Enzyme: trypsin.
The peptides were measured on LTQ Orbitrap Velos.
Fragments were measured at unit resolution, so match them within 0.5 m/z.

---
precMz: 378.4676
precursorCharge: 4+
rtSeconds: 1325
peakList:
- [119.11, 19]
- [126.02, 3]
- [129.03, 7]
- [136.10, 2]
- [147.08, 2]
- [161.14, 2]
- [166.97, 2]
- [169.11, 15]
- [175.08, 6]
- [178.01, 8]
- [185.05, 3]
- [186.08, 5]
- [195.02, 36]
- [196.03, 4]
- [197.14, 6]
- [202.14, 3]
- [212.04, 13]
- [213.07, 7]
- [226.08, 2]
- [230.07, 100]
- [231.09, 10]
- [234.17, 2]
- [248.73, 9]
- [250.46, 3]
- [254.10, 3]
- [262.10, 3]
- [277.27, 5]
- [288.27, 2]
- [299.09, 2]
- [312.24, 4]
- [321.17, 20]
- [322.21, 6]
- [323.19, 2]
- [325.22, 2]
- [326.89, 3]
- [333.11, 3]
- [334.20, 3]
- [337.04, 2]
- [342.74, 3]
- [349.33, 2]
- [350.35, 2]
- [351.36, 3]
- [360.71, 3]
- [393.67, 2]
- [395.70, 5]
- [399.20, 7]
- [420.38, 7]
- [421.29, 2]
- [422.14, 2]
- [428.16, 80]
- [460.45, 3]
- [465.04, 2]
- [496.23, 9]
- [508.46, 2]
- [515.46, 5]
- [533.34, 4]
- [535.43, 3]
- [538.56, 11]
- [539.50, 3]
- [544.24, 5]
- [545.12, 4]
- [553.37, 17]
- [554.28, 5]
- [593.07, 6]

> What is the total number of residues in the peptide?
The peptide is 14 residues long.

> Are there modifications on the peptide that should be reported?
The answer is no.

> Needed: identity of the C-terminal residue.
Arginine, symbol R.

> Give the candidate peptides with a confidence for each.
1. TQPPPKLPVGPSHR [very high]

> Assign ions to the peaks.
  175.08 y1
  202.14 a2
  212.04 b2-H2O
  230.07 b2
  248.73 y4++
  312.24 y2
  399.20 y3
  428.16 y12+++
  496.23 y4
  553.37 y5
  554.28 y5 13C